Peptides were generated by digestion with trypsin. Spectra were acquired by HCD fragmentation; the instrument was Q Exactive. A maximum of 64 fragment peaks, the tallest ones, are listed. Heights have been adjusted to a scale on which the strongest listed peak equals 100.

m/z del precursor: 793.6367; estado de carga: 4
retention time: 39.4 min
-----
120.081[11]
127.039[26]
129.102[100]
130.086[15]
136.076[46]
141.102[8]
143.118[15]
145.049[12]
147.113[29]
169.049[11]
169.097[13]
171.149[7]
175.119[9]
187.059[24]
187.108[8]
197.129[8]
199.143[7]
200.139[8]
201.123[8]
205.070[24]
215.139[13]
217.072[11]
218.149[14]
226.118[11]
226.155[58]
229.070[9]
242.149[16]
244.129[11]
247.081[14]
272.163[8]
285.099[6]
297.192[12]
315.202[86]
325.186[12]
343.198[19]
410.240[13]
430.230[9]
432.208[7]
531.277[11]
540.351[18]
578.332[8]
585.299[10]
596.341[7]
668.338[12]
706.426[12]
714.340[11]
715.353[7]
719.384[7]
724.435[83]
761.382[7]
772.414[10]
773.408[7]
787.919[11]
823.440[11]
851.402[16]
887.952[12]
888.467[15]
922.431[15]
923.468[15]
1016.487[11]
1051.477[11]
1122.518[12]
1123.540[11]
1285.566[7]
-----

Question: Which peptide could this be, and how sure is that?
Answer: AGITSDKVEDM[Oxidation]YAEAHEAIREDPSPKPAK (prob. 99%)

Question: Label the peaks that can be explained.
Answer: y1-H2O 129.102, y1-NH3 130.086, immonium Y 136.076, PA-CO internal 141.102, y1 147.113, PA internal 169.097, IT-H2O internal 197.129, y2-H2O 200.139, y2-NH3 201.123, IT internal 215.139, y2 218.149, PK internal 226.155, b3 242.149, DK internal 244.129, y3-H2O 297.192, y3 315.202, b4-H2O 325.186, b4 343.198, PSPK internal 410.240, b5 430.230, TSDK internal 432.208, y5 540.351, PSPKPA internal 578.332, y7-H2O 706.426, y13++ 719.384, y7 724.435, b8 772.414, y14++ 787.919, y15++ 823.440, y16++ 887.952, y17++ 923.468, b10 1016.487

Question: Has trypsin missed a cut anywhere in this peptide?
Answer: The peptide has 2, after K7 and R20.

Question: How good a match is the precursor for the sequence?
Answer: Theoretical m/z = 793.6370, thus error = -0.4 ppm.

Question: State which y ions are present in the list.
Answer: y1, y2, y3, y5, y7, y13, y14, y15, y16 and y17.

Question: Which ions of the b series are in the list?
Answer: b3, b4, b5, b8 and b10.